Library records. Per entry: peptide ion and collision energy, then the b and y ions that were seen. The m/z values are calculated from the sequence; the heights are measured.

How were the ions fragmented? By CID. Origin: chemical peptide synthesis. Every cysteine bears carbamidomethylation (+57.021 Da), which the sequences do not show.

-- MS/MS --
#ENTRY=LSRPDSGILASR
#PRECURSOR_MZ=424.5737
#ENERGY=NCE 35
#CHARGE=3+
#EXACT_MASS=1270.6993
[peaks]
167.098 1 y3(2+)
175.119 10 y1
179.116 1 b3(2+)
201.123 15 b2
223.640 29 y4(2+)
262.151 27 y2
280.182 8 y5(2+)
285.156 3 b5(2+)
333.188 80 y3
352.208 6 y7(2+)
357.182 44 b7(2+)
357.224 44 b3
413.725 100 b8(2+)
446.272 78 y4
454.277 2 b4
458.248 6 y9(2+)
470.267 56 b9(2+)
505.785 39 b10(2+)
536.299 17 y10(2+)
549.301 8 b11(2+)
559.356 9 y5
569.304 8 b5
579.815 16 y11(2+)
616.378 3 y6
656.336 2 b6
703.410 5 y7
713.358 20 b7
826.442 34 b8

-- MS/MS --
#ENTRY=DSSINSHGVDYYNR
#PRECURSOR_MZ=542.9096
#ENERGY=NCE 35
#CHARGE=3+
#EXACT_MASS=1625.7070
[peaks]
175.119 6 y1
203.066 7 b2
289.162 2 y2
290.098 2 b3
308.148 2 y4(2+)
365.661 5 y5(2+)
399.672 1 b8(2+)
403.182 3 b4
415.196 1 y6(2+)
449.207 5 b9(2+)
452.225 9 y3
506.720 5 b10(2+)
512.236 4 y8(2+)
517.225 15 b5
555.752 6 y9(2+)
588.252 4 b11(2+)
604.257 3 b6
612.773 45 y10(2+)
615.289 7 y4
669.315 29 y11(2+)
669.784 29 b12(2+)
712.831 100 y12(2+)
730.315 17 y5
741.316 1 b7
756.347 2 y13(2+)
798.338 1 b8
829.384 1 y6
886.405 1 y7
897.406 2 b9
1012.433 1 b10
1023.464 1 y8
1175.496 1 b11
1224.539 1 y10

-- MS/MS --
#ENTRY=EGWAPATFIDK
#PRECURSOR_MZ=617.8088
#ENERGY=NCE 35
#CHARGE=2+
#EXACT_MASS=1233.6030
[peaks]
187.071 4 b2
262.140 2 y2
312.174 1 y5(2+)
373.151 6 b3
375.224 6 y3
396.219 6 y7(2+)
431.737 3 y8(2+)
444.188 9 b4
522.292 6 y4
524.777 4 y9(2+)
541.241 1 b5
553.287 1 y10(2+)
612.278 1 b6
623.340 2 y5
694.377 4 y6
713.325 1 b7
791.430 100 y7
860.394 2 b8
862.467 19 y8
973.478 1 b9
1048.546 1 y9
1088.505 1 b10
1105.568 1 y10

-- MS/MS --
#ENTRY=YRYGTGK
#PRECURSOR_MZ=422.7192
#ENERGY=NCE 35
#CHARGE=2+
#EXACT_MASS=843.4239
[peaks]
147.113 18 y1
204.134 18 y2
263.137 2 y5(2+)
270.632 3 b4(2+)
305.182 9 y3
320.172 28 b2
321.156 5 b5(2+)
341.188 8 y6(2+)
349.666 5 b6(2+)
362.203 12 y4
483.235 13 b3
525.267 62 y5
540.257 18 b4
641.304 56 b5
681.368 19 y6
698.326 100 b6

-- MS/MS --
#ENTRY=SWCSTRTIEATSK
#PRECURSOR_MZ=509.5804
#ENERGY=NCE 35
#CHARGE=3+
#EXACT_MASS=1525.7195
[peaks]
147.113 1 y1
234.145 1 y2
268.140 1 y5(2+)
274.119 12 b2
324.682 1 y6(2+)
335.193 1 y3
375.206 2 y7(2+)
389.669 2 b6(2+)
406.230 1 y4
434.149 2 b3
440.193 1 b7(2+)
453.256 2 y8(2+)
496.735 3 b8(2+)
503.780 8 y9(2+)
521.181 1 b4
535.272 5 y5
547.296 17 y10(2+)
561.256 1 b9(2+)
622.229 1 b5
627.311 100 y11(2+)
647.298 1 b11(2+)
648.356 2 y6
690.814 1 b12(2+)
720.351 2 y12(2+)
749.404 3 y7
778.330 1 b6
879.378 1 b7
905.505 1 y8
992.462 1 b8
1121.504 1 b9

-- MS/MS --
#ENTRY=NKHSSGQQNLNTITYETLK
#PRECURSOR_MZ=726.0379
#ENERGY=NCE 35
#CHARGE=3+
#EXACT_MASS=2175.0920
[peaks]
234.122 1 b4(2+)
243.145 7 b2
260.197 2 y2
306.148 1 b6(2+)
327.179 1 y5(2+)
361.245 10 y3
370.178 4 b7(2+)
380.204 3 b3
434.207 11 b8(2+)
434.245 11 y7(2+)
467.236 8 b4
484.769 3 y8(2+)
490.287 11 y4
491.228 37 b9(2+)
541.790 3 y9(2+)
547.771 57 b10(2+)
554.268 5 b5
598.332 4 y10(2+)
604.792 64 b11(2+)
611.290 5 b6
653.350 29 y5
655.316 25 b12(2+)
655.354 25 y11(2+)
711.858 35 b13(2+)
719.383 1 y12(2+)
739.348 11 b7
754.398 100 y6
762.382 16 b14(2+)
783.412 2 y13(2+)
843.913 9 b15(2+)
855.439 6 y15(2+)
867.407 82 b8
867.482 82 y7
898.955 11 y16(2+)
908.435 12 b16(2+)
958.958 29 b17(2+)
968.530 71 y8
981.450 9 b9
1015.500 14 b18(2+)
1031.532 1 y18(2+)
1082.573 99 y9
1094.534 7 b10
1195.657 17 y10
1208.577 2 b11
1309.624 8 b12
1309.700 8 y11
1422.708 1 b13
1437.758 1 y12
1523.756 1 b14
1565.817 1 y13
1709.870 1 y15